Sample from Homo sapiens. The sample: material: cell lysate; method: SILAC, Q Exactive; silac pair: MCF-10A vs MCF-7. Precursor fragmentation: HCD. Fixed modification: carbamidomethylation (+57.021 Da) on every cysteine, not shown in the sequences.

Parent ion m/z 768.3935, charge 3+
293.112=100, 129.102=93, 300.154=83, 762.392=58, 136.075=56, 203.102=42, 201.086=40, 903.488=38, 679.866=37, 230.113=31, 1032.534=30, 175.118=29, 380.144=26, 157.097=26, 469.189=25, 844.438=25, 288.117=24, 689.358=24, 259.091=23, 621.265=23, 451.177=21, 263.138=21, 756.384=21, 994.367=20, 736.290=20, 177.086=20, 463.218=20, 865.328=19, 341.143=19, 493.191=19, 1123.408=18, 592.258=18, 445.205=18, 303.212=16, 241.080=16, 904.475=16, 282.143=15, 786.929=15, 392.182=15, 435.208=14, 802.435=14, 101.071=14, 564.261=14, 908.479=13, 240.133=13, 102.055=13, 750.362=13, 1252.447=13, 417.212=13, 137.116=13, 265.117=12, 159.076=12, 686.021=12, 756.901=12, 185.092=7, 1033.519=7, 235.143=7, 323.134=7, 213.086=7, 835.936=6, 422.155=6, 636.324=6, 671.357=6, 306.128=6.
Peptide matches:
#1 ETQEKN[Deamidated]TLPTKETIEQEKR 0.99
Modified residues: deamidation on N6 | Formula: C96H163N27O38 | Theoretical neutral mass: 2302.1652 Da | Explained intensity: 29% | Protein match: Thymosin beta-10 (TMSB10, P63313) | Position in protein: 22-40 | Stretches of unproven order: E1-E4, T7-L8, P9-K11, E15-E17
Explained peaks:
101.071 → immonium Q
102.055 → a1
175.118 → y1
203.102 → a2
213.086 → b2-H2O
303.212 → y2
341.143 → b3-H2O
636.324 → b11++
671.357 → y5-H2O
679.866 → y11++
689.358 → y5
762.392 → p-H2O+++
786.929 → y13++
802.435 → y6
835.936 → y14-NH3++
844.438 → y14++
903.488 → y7
908.479 → y15++
1032.534 → y8